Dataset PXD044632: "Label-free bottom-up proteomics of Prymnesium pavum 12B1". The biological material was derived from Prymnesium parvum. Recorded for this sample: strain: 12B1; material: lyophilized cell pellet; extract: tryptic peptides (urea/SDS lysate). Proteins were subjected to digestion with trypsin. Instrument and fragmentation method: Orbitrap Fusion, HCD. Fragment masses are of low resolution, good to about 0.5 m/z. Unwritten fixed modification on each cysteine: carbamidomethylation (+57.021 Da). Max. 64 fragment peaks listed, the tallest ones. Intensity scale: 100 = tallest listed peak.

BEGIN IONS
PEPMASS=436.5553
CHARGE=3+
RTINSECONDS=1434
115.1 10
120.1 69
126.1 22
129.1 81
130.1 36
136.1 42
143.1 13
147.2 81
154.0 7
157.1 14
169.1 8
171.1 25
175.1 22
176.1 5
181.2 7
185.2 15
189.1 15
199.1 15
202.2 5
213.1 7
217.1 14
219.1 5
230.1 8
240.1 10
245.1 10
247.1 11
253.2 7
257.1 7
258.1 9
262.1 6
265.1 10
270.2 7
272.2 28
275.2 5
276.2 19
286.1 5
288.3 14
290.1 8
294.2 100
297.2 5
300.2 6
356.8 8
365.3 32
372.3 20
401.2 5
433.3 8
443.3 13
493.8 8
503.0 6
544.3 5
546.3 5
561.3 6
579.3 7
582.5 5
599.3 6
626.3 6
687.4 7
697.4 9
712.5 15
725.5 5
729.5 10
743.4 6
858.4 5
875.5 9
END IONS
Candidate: ESSEYLRPAQK (0.99)
Chemical formula: C56H90N16O20
Share of listed intensity explained: 36%
Bond coverage: 8 of 10
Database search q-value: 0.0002
Neutral mass: 1306.644 Da
Stretches of unproven order: E1-S2, P8-A9
Explained peaks:
| m/z | ion |
|---|---|
| 129.1 | y1-H2O |
| 147.2 | y1 |
| 136.1 | imm. Y |
| 276.2 | a3 |
| 712.5 | y6 |
| 199.1 | b2-H2O |
| 189.1 | a2 |
| 217.1 | b2 |
| 443.3 | y4 |
| 875.5 | y7 |
| 258.1 | y2-NH3 |
| 433.3 | b4 or b7²⁺ |
| 356.8 | y6²⁺ |
| 503.0 | y8²⁺ |
| 599.3 | y5 |
| 300.2 | y5²⁺ |
| 275.2 | y2 |
| 286.1 | b3-H2O |
| 546.3 | y9²⁺ |